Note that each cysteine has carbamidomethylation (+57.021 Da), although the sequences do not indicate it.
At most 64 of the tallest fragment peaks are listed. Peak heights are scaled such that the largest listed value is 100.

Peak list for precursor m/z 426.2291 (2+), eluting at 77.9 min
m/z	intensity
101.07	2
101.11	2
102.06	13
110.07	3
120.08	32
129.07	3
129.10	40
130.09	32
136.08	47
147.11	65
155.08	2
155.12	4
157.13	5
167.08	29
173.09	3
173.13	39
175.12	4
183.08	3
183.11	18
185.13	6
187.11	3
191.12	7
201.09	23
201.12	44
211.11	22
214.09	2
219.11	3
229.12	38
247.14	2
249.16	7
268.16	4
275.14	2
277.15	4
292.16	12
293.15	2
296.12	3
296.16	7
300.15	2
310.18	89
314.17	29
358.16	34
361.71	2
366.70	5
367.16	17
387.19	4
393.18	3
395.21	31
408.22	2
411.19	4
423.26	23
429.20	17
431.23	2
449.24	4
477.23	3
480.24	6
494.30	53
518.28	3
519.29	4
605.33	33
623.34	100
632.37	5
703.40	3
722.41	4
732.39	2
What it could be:
1. [Formyl]-TVEALYK: 0.80
2. T[Formyl]VEALYK: 0.05
The doubt is over which residue is modified.
Protein match: Solute carrier family 25 member 3 (Slc25a3, Q8VEM8)
Position in protein: 236-242
Observed mass: 850.444 Da
Fragment matches for the leading candidate: 147.11 [y1], 310.18 [y2], 423.26 [y3], 494.30 [y4], 623.34 [y5], 722.41 [y6], 361.71 [y6^2], 229.12 [b2], 358.16 [b3], 429.20 [b4], 129.10 [y1-18], 130.09 [y1-17], 292.16 [y2-18], 293.15 [y2-17], 605.33 [y5-18], 211.11 [b2-18], 411.19 [b4-18], 102.06 [a1], 201.12 [a2], 157.13 [int. AL-28], 173.09 [int. EA-28], 183.08 [int. EA-18], 185.13 [int. AL], 201.09 [int. EA], 249.16 [int. LY-28], 277.15 [int. LY], 296.16 [int. EAL-18], 300.15 [int. VEA], 314.17 [int. EAL], 477.23 [int. EALY], 101.11 [Imm-K], 136.08 [Imm-Y]

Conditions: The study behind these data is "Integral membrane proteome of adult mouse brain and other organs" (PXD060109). The sample derives from Mus musculus. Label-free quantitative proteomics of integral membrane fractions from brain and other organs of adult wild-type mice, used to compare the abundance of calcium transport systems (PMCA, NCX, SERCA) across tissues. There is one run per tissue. The sample: genotype: wild type; material: heart; extract: integral membrane fraction (carbonate-extracted); time: adult. Proteolytic enzyme: trypsin.